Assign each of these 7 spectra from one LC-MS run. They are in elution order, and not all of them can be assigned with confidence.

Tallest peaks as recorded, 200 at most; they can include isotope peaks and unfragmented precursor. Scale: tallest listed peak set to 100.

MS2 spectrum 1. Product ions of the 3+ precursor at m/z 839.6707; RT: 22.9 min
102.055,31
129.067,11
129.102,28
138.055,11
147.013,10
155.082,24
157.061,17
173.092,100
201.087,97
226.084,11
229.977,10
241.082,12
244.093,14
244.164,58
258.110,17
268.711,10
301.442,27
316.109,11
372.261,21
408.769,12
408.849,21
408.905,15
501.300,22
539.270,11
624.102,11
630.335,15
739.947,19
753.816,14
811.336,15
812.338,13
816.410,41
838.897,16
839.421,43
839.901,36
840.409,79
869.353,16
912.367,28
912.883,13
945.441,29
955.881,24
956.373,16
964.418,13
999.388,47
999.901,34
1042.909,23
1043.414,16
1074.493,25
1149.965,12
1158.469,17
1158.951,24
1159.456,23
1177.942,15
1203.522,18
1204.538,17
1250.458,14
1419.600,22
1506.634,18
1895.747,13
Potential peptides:
  AEGSSSSSSDDSSEEEEGEEEKPK as its M+1 isotope - near certain
Bond coverage: 17 of 23
Measured neutral mass: 2515.990 Da (M+1 peak)
Identified fragments: 102.055 (immonium E) | 129.102 (y1-H2O+) | 173.092 (a2+) | 201.087 (b2+) | 244.164 (y2+) | 258.110 (b3+) | 372.261 (y3+) | 501.300 (y4+) | 630.335 (y5+) | 753.816 (y13++) | 811.336 (y14++) | 816.410 (y7+) | 912.367 (y16++) | 945.441 (y8+) | 955.881 (y17++) | 999.388 (y18++) | 1042.909 (y19++) | 1043.414 (y19++ isotope) | 1074.493 (y9+) | 1149.965 (y22-NH3++) | 1158.469 (y22++) | 1203.522 (y10+) | 1419.600 (y12+) | 1506.634 (y13+)

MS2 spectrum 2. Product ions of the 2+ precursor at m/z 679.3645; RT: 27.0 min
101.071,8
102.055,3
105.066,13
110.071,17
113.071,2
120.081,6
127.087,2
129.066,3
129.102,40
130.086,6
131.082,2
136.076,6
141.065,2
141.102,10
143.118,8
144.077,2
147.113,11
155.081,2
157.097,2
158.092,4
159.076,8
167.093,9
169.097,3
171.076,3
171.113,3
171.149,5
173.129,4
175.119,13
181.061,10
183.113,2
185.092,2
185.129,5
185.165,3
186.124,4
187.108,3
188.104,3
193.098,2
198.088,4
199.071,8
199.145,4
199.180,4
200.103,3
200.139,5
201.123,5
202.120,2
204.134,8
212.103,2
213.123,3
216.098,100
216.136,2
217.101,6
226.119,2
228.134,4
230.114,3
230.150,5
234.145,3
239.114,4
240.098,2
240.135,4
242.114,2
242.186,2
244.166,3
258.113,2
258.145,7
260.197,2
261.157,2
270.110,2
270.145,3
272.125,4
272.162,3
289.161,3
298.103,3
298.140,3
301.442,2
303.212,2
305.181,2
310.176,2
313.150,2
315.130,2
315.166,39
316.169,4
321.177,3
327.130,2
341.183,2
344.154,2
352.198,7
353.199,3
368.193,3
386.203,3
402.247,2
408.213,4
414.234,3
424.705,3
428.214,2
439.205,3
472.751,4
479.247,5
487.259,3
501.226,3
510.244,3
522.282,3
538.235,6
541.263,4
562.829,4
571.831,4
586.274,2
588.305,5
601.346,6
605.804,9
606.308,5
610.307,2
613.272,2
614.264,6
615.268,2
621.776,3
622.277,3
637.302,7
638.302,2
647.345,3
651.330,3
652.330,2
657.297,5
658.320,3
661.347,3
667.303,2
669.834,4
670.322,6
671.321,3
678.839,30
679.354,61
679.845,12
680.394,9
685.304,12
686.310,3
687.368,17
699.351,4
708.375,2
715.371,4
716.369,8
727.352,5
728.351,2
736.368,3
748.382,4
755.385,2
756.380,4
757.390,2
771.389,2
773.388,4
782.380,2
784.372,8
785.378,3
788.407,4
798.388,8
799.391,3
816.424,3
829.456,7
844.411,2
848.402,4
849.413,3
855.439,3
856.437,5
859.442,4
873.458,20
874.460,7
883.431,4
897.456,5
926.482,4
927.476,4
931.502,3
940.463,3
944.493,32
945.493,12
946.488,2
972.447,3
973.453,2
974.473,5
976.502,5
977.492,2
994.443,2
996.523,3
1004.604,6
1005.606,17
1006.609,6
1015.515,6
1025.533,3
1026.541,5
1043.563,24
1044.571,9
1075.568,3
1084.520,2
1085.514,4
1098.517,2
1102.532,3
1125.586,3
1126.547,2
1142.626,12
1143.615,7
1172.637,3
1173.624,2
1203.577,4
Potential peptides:
  SQVVAGTNH[Carbamidomethyl]FIK - likely
Measured neutral mass: 1356.714 Da
Identified fragments: 101.071 (immonium Q) | 110.071 (immonium H) | 120.081 (immonium F) | 129.066 (internal AG) | 129.102 (y1-H2O+) | 130.086 (y1-NH3+) | 131.082 (internal GT-CO) | 141.065 (internal GT-H2O) | 143.118 (internal VA-CO) | 147.113 (y1+) | 159.076 (internal GT) | 171.113 (internal VA) | 171.149 (internal VV-CO) | 188.104 (a2+) | 198.088 (b2-H2O+) | 199.071 (b2-NH3+) | 199.145 (internal VV) | 200.139 (internal QV-CO) | 212.103 (internal AGT-H2O) | 216.098 (b2+) | 217.101 (b2+ isotope) | 228.134 (internal QV) | 230.114 (internal AGT) | 242.186 (y2-H2O+) | 260.197 (y2+) | 298.140 (b3-NH3+) | 315.166 (b3+) | 316.169 (b3+ isotope) | 344.154 (internal AGTN) | 414.234 (b4+) | 472.751 (y8++) | 522.282 (y9++) | 601.346 (y4+) | 855.439 (y7-H2O+) | 856.437 (y7-NH3+) | 873.458 (y7+) | 874.460 (y7+ isotope) | 926.482 (y8-H2O+) | 927.476 (y8-NH3+) | 944.493 (y8+) | 945.493 (y8+ isotope) | 946.488 (y8+ 2nd isotope) | 1026.541 (y9-NH3+) | 1043.563 (y9+) | 1044.571 (y9+ isotope) | 1142.626 (y10+)

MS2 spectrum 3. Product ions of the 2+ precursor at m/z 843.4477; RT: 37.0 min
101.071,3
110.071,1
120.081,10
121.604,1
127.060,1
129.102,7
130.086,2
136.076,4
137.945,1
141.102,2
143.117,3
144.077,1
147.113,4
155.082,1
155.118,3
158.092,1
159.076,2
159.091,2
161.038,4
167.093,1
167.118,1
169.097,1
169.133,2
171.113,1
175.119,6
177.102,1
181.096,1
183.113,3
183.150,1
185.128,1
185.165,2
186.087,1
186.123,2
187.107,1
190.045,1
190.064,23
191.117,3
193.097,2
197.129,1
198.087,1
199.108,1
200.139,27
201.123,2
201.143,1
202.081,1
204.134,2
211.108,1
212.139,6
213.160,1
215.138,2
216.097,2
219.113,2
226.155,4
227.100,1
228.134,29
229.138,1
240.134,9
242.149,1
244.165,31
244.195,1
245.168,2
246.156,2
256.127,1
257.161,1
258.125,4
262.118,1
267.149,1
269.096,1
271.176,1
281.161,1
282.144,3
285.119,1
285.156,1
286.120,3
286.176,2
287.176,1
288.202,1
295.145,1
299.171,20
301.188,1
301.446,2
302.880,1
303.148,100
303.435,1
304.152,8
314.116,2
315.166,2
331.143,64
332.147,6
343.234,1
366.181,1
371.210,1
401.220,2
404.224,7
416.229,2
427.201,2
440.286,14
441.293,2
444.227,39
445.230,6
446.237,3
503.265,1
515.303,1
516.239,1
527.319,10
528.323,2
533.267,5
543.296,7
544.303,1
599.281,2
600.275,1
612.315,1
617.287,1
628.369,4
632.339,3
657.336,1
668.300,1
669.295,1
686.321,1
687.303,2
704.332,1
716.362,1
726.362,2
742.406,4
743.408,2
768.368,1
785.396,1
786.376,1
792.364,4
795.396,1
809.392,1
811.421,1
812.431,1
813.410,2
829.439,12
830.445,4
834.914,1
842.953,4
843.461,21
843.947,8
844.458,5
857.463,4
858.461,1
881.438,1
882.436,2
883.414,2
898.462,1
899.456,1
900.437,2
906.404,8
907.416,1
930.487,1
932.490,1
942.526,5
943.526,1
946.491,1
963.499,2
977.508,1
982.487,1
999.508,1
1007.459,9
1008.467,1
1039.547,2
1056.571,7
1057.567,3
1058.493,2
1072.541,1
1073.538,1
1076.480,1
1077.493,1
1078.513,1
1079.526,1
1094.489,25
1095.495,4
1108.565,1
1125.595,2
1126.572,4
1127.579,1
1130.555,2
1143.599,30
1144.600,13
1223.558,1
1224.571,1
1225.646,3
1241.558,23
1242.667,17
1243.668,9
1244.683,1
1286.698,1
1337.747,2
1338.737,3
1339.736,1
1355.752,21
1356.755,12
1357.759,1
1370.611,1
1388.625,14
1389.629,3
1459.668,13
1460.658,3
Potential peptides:
  [Carbamidomethyl]-C[Carbamidomethyl]ILVSNLSNTSPVPK - likely
Measured neutral mass: 1684.881 Da
Identified fragments: 129.102 (y1-H2O+) | 130.086 (y1-NH3+) | 147.113 (y1+) | 169.097 (internal VS-H2O) | 169.133 (internal PV-CO) | 183.113 (internal LS-H2O) | 185.165 (internal LV-CO) | 187.107 (internal VS) | 190.064 (a1+) | 197.129 (internal PV) | 198.087 (internal NT-H2O) | 200.139 (internal NL-CO) | 201.123 (internal LS) | 201.143 (internal NL-CO isotope) | 202.081 (internal SN) | 213.160 (internal LV) | 216.097 (internal NT) | 226.155 (y2-H2O+) | 228.134 (internal NL) | 229.138 (internal NL isotope) | 244.165 (y2+) | 245.168 (y2+ isotope) | 303.148 (a2+) | 304.152 (a2+ isotope) | 315.166 (internal SNL) | 331.143 (b2+) | 332.147 (b2+ isotope) | 343.234 (y3+) | 416.229 (a3+) | 440.286 (y4+) | 441.293 (y4+ isotope) | 444.227 (b3+) | 445.230 (b3+ isotope) | 446.237 (b3+ 2nd isotope) | 515.303 (a4+) | 527.319 (y5+) | 528.323 (y5+ isotope) | 543.296 (b4+) | 544.303 (b4+ isotope) | 612.315 (b5-H2O+) | 628.369 (y6+) | 726.362 (b6-H2O+) | 742.406 (y7+) | 743.408 (y7+ isotope) | 829.439 (y8+) | 830.445 (y8+ isotope) | 942.526 (y9+) | 943.526 (y9+ isotope) | 1039.547 (y10-NH3+) | 1056.571 (y10+) | 1057.567 (y10+ isotope) | 1125.595 (y11-H2O+) | 1126.572 (y11-NH3+) | 1127.579 (y11-NH3+ isotope) | 1143.599 (y11+) | 1144.600 (y11+ isotope) | 1225.646 (y12-NH3+) | 1242.667 (y12+) | 1243.668 (y12+ isotope) | 1337.747 (y13-H2O+) | 1338.737 (y13-NH3+) | 1339.736 (y13-NH3+ isotope) | 1355.752 (y13+) | 1356.755 (y13+ isotope) | 1357.759 (y13+ 2nd isotope)

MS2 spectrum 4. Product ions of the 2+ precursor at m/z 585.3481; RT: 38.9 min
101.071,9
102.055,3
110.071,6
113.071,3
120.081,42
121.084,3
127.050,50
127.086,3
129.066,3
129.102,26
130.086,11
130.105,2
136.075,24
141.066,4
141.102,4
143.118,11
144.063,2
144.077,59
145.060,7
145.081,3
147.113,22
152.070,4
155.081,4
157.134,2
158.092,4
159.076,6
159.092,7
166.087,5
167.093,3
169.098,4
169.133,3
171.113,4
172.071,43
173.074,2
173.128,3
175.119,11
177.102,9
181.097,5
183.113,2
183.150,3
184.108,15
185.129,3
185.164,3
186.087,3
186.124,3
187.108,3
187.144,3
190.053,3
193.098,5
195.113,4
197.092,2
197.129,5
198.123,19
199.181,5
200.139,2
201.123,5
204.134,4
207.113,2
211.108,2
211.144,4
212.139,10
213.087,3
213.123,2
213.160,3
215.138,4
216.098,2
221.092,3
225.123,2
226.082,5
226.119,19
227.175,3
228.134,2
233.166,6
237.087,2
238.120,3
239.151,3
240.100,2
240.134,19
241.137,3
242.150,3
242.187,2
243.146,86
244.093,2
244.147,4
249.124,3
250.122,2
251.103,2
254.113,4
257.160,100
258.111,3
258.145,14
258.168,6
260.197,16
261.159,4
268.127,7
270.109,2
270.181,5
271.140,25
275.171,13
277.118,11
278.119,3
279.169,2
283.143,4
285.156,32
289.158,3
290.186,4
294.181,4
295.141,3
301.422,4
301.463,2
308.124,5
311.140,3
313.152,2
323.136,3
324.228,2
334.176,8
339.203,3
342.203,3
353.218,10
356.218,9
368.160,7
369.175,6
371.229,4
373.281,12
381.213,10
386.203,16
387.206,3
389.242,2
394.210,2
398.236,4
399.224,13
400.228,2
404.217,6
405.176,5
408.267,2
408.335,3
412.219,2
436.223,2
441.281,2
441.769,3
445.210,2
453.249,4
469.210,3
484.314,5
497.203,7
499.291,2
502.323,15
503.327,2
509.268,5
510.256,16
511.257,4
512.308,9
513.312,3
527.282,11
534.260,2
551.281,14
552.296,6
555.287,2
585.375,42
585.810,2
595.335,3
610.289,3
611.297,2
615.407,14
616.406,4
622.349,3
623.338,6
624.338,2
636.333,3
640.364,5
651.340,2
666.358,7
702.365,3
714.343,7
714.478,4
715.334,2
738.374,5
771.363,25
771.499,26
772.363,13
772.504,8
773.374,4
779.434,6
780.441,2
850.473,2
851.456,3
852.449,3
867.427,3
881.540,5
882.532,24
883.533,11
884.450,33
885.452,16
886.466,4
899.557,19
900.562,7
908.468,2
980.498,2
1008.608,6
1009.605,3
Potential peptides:
  [Carbamidomethyl]-NVQGVIEILK - very likely
Bond coverage: 9 of 9
Measured neutral mass: 1168.682 Da
Identified fragments: 101.071 (immonium Q) | 102.055 (immonium E) | 129.102 (y1-H2O+) | 130.086 (y1-NH3+) | 130.105 (y1-H2O+ isotope) | 144.077 (a1+) | 145.081 (a1+ isotope) | 147.113 (y1+) | 172.071 (b1+) | 173.074 (b1+ isotope) | 242.187 (y2-H2O+) | 243.146 (a2+) | 244.147 (a2+ isotope) | 254.113 (b2-NH3+) | 260.197 (y2+) | 270.181 (internal GVI) | 271.140 (b2+) | 285.156 (internal VQG) | 342.203 (internal VIE) | 356.218 (internal IEI) | 373.281 (y3+) | 399.224 (internal GVIE) | 400.228 (internal GVIE isotope) | 441.281 (y8-H2O++) | 441.769 (y8-NH3++) | 484.314 (y4-H2O+) | 502.323 (y4+) | 503.327 (y4+ isotope) | 555.287 (b5+) | 615.407 (y5+) | 616.406 (y5+ isotope) | 651.340 (b6-NH3+) | 714.478 (y6+) | 771.499 (y7+) | 772.504 (y7+ isotope) | 881.540 (y8-H2O+) | 882.532 (y8-NH3+) | 883.533 (y8-NH3+ isotope) | 899.557 (y8+) | 900.562 (y8+ isotope)

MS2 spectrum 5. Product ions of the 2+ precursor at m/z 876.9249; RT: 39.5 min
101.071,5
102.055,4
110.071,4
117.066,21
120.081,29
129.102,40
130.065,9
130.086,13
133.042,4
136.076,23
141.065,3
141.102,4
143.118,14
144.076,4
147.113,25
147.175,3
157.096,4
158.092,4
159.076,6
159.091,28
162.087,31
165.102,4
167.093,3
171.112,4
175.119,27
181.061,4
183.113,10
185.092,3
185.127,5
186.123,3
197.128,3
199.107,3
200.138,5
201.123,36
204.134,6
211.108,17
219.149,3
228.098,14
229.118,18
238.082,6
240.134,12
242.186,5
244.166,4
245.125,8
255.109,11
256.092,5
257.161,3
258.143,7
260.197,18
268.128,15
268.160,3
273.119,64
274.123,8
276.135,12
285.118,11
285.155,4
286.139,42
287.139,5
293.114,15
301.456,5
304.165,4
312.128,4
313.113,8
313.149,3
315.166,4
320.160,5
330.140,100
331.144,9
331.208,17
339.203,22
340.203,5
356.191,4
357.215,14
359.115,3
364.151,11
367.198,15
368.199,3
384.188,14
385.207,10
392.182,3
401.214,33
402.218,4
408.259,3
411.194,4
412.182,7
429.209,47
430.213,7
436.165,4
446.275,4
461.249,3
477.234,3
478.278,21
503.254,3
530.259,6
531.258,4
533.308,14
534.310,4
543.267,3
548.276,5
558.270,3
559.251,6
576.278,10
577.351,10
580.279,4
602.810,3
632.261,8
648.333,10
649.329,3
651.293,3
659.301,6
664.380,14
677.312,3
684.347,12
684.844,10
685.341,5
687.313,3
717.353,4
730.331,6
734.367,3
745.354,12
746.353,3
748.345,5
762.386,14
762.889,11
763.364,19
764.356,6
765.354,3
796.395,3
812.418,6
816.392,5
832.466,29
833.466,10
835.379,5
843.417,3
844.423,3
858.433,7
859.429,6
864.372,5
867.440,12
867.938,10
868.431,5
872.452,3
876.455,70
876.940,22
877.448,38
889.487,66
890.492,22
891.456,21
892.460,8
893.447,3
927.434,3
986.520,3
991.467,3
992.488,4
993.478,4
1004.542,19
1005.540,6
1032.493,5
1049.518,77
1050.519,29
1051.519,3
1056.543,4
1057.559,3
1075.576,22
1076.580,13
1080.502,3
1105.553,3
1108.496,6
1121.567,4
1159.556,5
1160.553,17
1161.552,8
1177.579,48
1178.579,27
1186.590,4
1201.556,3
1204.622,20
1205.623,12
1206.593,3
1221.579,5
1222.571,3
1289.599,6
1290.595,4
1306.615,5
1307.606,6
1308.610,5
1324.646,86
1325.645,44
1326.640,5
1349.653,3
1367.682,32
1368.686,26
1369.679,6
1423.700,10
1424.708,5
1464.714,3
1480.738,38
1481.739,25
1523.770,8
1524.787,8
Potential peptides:
  [Carbamidomethyl]-SQGVFQC[Carbamidomethyl]GPASVFGVR - toss-up
Measured neutral mass: 1751.835 Da
Identified fragments: 101.071 (immonium Q) | 117.066 (a1+) | 120.081 (immonium F) | 129.102 (internal GV-CO) | 133.042 (immonium C(cam)) | 141.065 (internal AS-H2O) | 157.096 (internal GV) | 158.092 (y1-NH3+) | 159.076 (internal AS) | 175.119 (y1+) | 240.134 (internal ASV-H2O) | 245.125 (a2+) | 255.109 (b2-H2O+) | 256.092 (b2-NH3+) | 257.161 (y2-NH3+) | 258.143 (internal ASV) | 273.119 (b2+) | 274.123 (b2+ isotope) | 276.135 (internal FQ) | 285.155 (internal QGV) | 304.165 (internal GVF) | 312.128 (b3-H2O+) | 313.113 (b3-NH3+) | 313.149 (internal GPAS) | 330.140 (b3+) | 331.144 (b3+ isotope) | 331.208 (y3+) | 401.214 (a4+) | 402.218 (a4+ isotope) | 411.194 (b4-H2O+) | 412.182 (b4-NH3+) | 429.209 (b4+) | 430.213 (b4+ isotope) | 436.165 (internal FQC[Carbamidomethyl]) | 461.249 (y4-NH3+) | 478.278 (y4+) | 558.270 (b5-H2O+) | 559.251 (b5-NH3+) | 576.278 (b5+) | 577.351 (y5+) | 664.380 (y6+) | 687.313 (b6-NH3+) | 796.395 (y15-NH3++) | 832.466 (y8+) | 833.466 (y8+ isotope) | 864.372 (b7+) | 889.487 (y9+) | 890.492 (y9+ isotope) | 1032.493 (y10-NH3+) | 1049.518 (y10+) | 1050.519 (y10+ isotope) | 1051.519 (y10+ 2nd isotope) | 1160.553 (y11-NH3+) | 1161.552 (y11-NH3+ isotope) | 1177.579 (y11+) | 1178.579 (y11+ isotope) | 1324.646 (y12+) | 1325.645 (y12+ isotope) | 1326.640 (y12+ 2nd isotope) | 1480.738 (y14+) | 1481.739 (y14+ isotope)

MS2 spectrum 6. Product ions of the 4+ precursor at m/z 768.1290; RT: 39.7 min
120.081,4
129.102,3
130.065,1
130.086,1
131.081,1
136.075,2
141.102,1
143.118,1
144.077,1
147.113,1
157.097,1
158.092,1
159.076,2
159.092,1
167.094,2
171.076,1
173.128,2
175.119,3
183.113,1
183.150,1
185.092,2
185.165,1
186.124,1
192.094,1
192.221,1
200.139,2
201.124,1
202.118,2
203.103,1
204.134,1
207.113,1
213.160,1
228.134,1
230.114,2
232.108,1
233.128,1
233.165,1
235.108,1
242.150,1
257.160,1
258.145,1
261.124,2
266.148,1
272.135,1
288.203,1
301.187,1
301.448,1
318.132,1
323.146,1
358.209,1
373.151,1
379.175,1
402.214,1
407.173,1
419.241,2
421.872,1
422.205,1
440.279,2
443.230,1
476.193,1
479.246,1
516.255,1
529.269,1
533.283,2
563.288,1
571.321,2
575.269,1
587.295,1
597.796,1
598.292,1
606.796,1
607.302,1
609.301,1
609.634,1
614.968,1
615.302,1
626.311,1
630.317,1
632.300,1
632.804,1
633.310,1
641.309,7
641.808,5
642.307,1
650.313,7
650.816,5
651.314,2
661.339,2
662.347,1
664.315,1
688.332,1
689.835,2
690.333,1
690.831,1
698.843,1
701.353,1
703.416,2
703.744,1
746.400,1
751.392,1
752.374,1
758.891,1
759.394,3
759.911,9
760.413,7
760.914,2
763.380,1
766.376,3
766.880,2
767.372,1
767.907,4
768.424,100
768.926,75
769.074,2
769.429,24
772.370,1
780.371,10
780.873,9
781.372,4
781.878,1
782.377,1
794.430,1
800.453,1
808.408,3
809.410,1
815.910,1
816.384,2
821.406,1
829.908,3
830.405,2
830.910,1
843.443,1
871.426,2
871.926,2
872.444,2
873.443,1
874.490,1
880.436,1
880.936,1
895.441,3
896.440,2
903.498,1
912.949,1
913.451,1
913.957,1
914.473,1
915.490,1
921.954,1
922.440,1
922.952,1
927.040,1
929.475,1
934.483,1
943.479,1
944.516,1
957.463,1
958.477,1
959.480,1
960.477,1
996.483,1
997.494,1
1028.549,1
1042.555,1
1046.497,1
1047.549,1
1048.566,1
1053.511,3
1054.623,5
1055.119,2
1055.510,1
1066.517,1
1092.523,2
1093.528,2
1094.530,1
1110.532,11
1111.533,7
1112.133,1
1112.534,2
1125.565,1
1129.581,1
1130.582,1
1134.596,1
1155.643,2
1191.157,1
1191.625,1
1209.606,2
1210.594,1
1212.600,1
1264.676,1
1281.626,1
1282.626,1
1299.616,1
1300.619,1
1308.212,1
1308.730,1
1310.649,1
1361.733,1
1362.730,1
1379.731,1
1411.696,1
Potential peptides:
  H[Carbamidomethyl]QFRPSFPASSPYVTTVGGTSFQNPFR - toss-up
  [Carbamidomethyl]-HQFRPSFPASSPYVTTVGGTSFQNPFR - long shot
Positional isomers that this scan does not fully resolve.
Measured neutral mass: 3068.487 Da
Identified fragments (first sequence): 120.081 (immonium F) | 129.102 (internal VG-CO) | 131.081 (internal AS-CO) | 136.075 (immonium Y) | 157.097 (internal VG) | 158.092 (y1-NH3+) | 159.076 (internal AS) | 167.094 (a1+) | 173.128 (internal VT-CO) | 175.119 (y1+) | 183.113 (internal VT-H2O) | 185.092 (internal PS) | 201.124 (internal VT) | 203.103 (internal TT) | 207.113 (internal SF-CO) | 233.128 (internal PY-CO) | 235.108 (internal SF) | 258.145 (internal TVG) | 261.124 (internal PY) | 323.146 (b2+) | 402.214 (y3-NH3+) | 419.241 (y3+) | 479.246 (b7++) | 516.255 (y4-NH3+) | 533.283 (y4+) | 563.288 (b9++) | 587.295 (b15+++) | 597.796 (b10-H2O++) | 606.796 (b10++) | 607.302 (b10++ isotope) | 626.311 (b4+) | 641.309 (b11-H2O++) | 641.808 (b11-H2O++ isotope) | 642.307 (b11-H2O++ 2nd isotope) | 650.313 (b11++) | 650.816 (b11++ isotope) | 651.314 (b11++ 2nd isotope) | 661.339 (y5+) | 662.347 (y5+ isotope) | 689.835 (b12-H2O++) | 690.333 (b12-H2O++ isotope) | 690.831 (b12-H2O++ 2nd isotope) | 698.843 (b12++) | 780.371 (b13++) | 780.873 (b13++ isotope) | 781.372 (b13++ 2nd isotope) | 781.878 (b13++ 3rd isotope) | 808.408 (y6+) | 809.410 (y6+ isotope) | 821.406 (b14-NH3++) | 829.908 (b14++) | 830.405 (b14++ isotope) | 830.910 (b14++ 2nd isotope) | 871.426 (b15-H2O++) | 871.926 (b15-H2O++ isotope) | 880.436 (b15++) | 880.936 (b15++ isotope) | 895.441 (y7+) | 896.440 (y7+ isotope) | 921.954 (b16-H2O++) | 922.440 (b16-NH3++) | 929.475 (y17++) | 957.463 (b7+) | 996.483 (y8+) | 997.494 (y8+ isotope) | 1053.511 (y9+) | 1092.523 (y10-H2O+) | 1093.528 (y10-H2O+ isotope) | 1094.530 (y10-H2O+ 2nd isotope) | 1110.532 (y10+) | 1111.533 (y10+ isotope) | 1112.534 (y10+ 2nd isotope) | 1125.565 (b9+) | 1209.606 (y11+) | 1212.600 (b10+) | 1281.626 (b11-H2O+) | 1282.626 (b11-H2O+ isotope) | 1299.616 (b11+) | 1300.619 (b11+ isotope) | 1310.649 (y12+) | 1411.696 (y13+)

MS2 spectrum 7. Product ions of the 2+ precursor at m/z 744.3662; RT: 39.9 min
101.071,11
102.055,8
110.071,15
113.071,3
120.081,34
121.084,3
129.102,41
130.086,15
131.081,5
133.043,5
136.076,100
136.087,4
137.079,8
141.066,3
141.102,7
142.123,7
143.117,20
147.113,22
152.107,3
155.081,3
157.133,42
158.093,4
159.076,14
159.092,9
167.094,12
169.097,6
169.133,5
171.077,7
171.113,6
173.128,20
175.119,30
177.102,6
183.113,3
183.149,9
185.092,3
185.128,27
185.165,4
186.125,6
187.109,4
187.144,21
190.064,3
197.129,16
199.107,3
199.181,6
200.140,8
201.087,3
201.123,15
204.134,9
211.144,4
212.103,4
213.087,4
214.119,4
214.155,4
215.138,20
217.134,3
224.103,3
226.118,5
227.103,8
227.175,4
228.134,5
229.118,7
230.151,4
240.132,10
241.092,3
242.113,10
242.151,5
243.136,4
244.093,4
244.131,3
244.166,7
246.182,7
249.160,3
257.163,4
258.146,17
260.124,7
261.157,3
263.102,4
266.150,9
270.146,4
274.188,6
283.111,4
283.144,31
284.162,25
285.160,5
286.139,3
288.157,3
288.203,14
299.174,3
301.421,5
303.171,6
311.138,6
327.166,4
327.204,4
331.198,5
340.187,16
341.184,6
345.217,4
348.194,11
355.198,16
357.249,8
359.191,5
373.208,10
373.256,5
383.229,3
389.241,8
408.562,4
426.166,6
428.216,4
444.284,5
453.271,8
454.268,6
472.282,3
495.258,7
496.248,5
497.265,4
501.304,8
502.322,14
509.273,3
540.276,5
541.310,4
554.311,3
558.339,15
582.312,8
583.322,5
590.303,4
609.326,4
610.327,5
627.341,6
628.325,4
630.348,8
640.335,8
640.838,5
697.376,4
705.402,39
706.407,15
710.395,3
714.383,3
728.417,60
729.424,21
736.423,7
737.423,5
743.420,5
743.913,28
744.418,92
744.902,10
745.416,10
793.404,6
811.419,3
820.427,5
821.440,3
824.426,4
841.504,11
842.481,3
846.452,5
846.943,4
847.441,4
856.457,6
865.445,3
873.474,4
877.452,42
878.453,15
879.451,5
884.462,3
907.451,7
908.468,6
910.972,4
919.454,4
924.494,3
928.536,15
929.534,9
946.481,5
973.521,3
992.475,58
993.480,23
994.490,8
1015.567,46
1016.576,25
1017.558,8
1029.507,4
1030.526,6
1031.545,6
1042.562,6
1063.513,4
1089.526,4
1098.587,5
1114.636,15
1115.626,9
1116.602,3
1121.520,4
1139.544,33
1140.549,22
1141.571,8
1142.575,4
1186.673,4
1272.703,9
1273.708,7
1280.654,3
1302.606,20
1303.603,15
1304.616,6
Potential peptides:
  AIYFDGDFGQVVR as its M+1 isotope - near certain
Bond coverage: 10 of 12
Measured neutral mass: 1486.718 Da (M+1 peak)
Identified fragments: 101.071 (immonium Q) | 120.081 (immonium F) | 121.084 (immonium F isotope) | 136.076 (immonium Y) | 137.079 (immonium Y isotope) | 157.133 (a2+) | 158.093 (y1-NH3+) | 175.119 (y1+) | 185.128 (b2+) | 257.163 (y2-NH3+) | 274.188 (y2+) | 327.204 (internal QVV) | 348.194 (b3+) | 373.256 (y3+) | 426.166 (internal YFD) | 495.258 (b4+) | 541.310 (y5-NH3+) | 558.339 (y5+) | 705.402 (y6+) | 706.407 (y6+ isotope) | 820.427 (y7+) | 877.452 (y8+) | 878.453 (y8+ isotope) | 879.451 (y8+ 2nd isotope) | 992.475 (y9+) | 993.480 (y9+ isotope) | 994.490 (y9+ 2nd isotope) | 1121.520 (y10-H2O+) | 1139.544 (y10+) | 1140.549 (y10+ isotope) | 1302.606 (y11+) | 1303.603 (y11+ isotope) | 1304.616 (y11+ 2nd isotope)

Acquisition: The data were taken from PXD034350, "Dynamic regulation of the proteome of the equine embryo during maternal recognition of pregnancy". Organism(s): Equus caballus. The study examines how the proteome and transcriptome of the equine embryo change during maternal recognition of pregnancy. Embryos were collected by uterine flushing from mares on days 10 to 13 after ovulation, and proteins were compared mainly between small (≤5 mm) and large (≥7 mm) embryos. Experimental condition: material: embryo (conceptus). Digestion of the proteins employed trypsin. Mass spectrometer: Q Exactive HF. Fragmentation method: HCD.